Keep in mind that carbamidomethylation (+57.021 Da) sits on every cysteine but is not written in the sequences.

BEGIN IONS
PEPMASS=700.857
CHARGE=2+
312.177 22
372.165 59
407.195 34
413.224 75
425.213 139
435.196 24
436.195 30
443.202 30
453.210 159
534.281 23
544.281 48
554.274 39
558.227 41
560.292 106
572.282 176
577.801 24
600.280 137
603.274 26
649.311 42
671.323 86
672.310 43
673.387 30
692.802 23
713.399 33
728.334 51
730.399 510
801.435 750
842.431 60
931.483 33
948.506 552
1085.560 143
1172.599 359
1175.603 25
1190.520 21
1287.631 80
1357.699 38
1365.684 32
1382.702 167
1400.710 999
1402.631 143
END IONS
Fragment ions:
312.18,y2 +HR
413.22,y3 +T
560.29,y4 +F
673.39,y5 +L
730.40,y6 +G
801.44,y7 +A
948.51,y8 +F
1085.56,y9 +H
1172.60,y10 +S
1287.63,y11 +D
453.21,b4
600.28,b5 +F
671.32,b6 +A
728.33,b7 +G
931.48,y8-17
534.28,y9-18^2
577.80,y10-18^2
435.20,b4-18
425.21,a4
572.28,a5
1400.71,p
372.17,internal-SHF
443.20,internal-SHFA
Potential peptides:
1. LDSHFAGLFTHR | 99%
Theoretical neutral mass: 1399.6997 Da
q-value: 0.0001
Protein match: E3 ubiquitin-protein ligase TRIM47 (TRIM47, Q96LD4)
Residues: 597-608
Protein's organism: Homo sapiens

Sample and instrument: Sample origin: Homo sapiens. Tissue ground in liquid nitrogen, lysed in Triton X-100 buffer with protease inhibitors, acetone precipitated, trypsin digested, reduced and alkylated, desalted on Strata X SPE; Khib peptide enrichment for the modification analysis; timsTOF Pro LC-MS/MS. The proteins were cleaved with trypsin. Acquired on timsTOF Pro. Charge deconvolution was applied to those fragments whose charge was readable.